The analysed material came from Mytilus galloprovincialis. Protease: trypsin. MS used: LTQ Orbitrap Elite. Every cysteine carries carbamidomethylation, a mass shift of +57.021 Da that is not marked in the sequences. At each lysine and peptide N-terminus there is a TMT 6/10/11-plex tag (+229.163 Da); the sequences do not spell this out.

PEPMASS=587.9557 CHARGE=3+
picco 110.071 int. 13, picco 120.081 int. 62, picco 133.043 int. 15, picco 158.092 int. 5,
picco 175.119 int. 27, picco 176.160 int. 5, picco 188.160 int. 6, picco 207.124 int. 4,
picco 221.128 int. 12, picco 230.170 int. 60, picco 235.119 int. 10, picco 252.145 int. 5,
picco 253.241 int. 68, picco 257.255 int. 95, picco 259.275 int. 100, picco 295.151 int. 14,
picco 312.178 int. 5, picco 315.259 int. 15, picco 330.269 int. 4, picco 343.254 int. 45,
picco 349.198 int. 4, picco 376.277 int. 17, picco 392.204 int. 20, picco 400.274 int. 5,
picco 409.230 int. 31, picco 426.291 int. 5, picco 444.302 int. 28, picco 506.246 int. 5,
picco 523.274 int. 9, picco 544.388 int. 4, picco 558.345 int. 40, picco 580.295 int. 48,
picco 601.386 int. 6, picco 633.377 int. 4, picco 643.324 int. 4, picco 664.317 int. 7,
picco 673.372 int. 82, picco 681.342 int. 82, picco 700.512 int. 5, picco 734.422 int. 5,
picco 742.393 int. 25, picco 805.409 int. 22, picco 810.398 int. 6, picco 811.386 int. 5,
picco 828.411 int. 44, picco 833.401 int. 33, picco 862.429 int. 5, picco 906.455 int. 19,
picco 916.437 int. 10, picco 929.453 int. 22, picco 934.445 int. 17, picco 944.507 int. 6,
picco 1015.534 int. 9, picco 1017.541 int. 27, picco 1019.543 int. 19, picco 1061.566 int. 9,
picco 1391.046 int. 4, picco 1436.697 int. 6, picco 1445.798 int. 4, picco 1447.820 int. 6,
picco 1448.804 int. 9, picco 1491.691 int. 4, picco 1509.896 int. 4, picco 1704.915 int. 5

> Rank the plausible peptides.
ITNDCTFTGNPHR
Est. probability: 99%
Other contenders: none found

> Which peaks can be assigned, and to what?
- Imm-H, 110.07
- Imm-F, 120.08
- Imm-C(cam), 133.04
- y(1)-17, 158.09
- y(1), 175.12
- internal PH-28, 207.12
- intact tag, 230.17
- internal PH, 235.12
- y(2)-17, 295.15
- y(2), 312.18
- a(1), 315.26
- b(1), 343.25
- y(3)-17, 392.20
- y(3), 409.23
- b(2)-18, 426.29
- b(2), 444.30
- y(4)-17, 506.25
- y(4), 523.27
- b(3), 558.35
- y(5), 580.30
- y(6)-17, 664.32
- b(4), 673.37
- y(6), 681.34
- a(5), 805.41
- y(7)-18, 810.40
- y(7)-17, 811.39
- y(7), 828.41
- b(5), 833.40
- a(6), 906.46
- b(6)-18, 916.44
- y(8), 929.45
- b(6), 934.45

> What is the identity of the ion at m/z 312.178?
Identity of m/z 312.178: y(2) - the last 2 residues (HR), charge 1+.

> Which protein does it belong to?
Uncharacterized protein (MGAL_10B025067, A0A8B6BDZ2), residues 71 to 83.